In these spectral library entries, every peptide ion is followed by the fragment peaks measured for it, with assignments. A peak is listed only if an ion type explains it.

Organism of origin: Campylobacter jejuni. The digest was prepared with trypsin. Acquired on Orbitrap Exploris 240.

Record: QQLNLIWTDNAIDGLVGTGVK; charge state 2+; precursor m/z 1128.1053
228.134 29 internal-LN
240.098 39 b2-NH3
242.150 20 internal-QL
257.124 17 b2
353.181 29 b3-NH3
461.271 37 y5
466.241 15 b4-H2O
467.226 31 b4-NH3
484.253 29 b4
560.340 34 y6
579.324 22 b5-H2O
580.310 100 b5-NH3
597.337 17 b5
692.408 18 b6-H2O
710.422 21 b6
730.446 62 y8
845.469 37 y9
958.560 20 y10
1029.596 19 y11
1119.583 26 precursor-NH3++
1359.718 38 y14
1360.710 40 y14 iso1
1545.787 69 y15
1546.784 82 y15 iso1
Reliability: 0.99

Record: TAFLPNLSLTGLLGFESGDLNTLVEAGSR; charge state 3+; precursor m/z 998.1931
173.092 36 b2
175.119 40 y1
212.103 23 internal-PN
216.098 19 internal-NT
227.176 16 internal-LL
319.173 35 y3
320.160 100 b3
390.209 44 y4
519.252 97 y5
618.322 67 y6
731.403 37 y7
832.453 23 y8
929.475 21 y9-NH3
946.494 56 y9
1059.585 58 y10
1228.681 18 b12
1229.687 23 b12 iso1
1231.632 72 y12
1318.653 95 y13
1447.715 38 y14
1651.802 48 y16
Reliability: 0.99